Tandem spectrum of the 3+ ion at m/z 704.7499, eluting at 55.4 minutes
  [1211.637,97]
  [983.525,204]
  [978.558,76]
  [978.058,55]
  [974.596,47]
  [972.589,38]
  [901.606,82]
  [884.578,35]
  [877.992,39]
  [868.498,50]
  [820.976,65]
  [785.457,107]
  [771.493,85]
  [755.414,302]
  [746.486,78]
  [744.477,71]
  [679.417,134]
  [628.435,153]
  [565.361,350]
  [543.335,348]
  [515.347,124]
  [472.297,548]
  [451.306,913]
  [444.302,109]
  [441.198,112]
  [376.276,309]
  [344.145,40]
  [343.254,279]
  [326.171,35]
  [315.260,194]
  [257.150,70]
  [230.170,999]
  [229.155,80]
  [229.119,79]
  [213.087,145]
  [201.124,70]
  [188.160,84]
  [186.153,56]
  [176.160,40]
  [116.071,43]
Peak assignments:
201.12 → internal DI-CO
213.09 → internal PD
229.12 → internal DI
229.16 → internal LE(+14.02)-CO
230.17 → cleaved tag
257.15 → internal LE(+14.02)
315.26 → a1
326.17 → internal PDI
343.25 → b1
344.15 → internal DID
376.28 → y1
441.20 → internal PDID
444.30 → a2
451.31 → y5^2+
472.30 → b2
543.34 → b3
565.36 → y7^2+
628.44 → y3-NH3
679.42 → y9^2+
755.41 → b5
771.49 → y4-NH3
785.46 → y11^2+
820.98 → y12^2+
868.50 → b6
884.58 → y5-NH3
901.61 → y5
983.53 → b7
1211.64 → b9
What it could be:
1. (+229.16)-LEAPDIDLDLE(+14.02)LRK(+229.16)	0.90
PTMs: a TMT 6/10/11-plex tag on the N-terminus, methylation on E11 and a TMT 6/10/11-plex tag on K14
Explained intensity: 89%

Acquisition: The specimen is from Mus musculus. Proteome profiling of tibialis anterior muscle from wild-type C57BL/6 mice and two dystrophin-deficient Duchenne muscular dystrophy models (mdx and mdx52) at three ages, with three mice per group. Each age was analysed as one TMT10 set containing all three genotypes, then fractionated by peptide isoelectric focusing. Cleavage enzyme: trypsin. Fragment spectra were generated by HCD and measured on Q Exactive.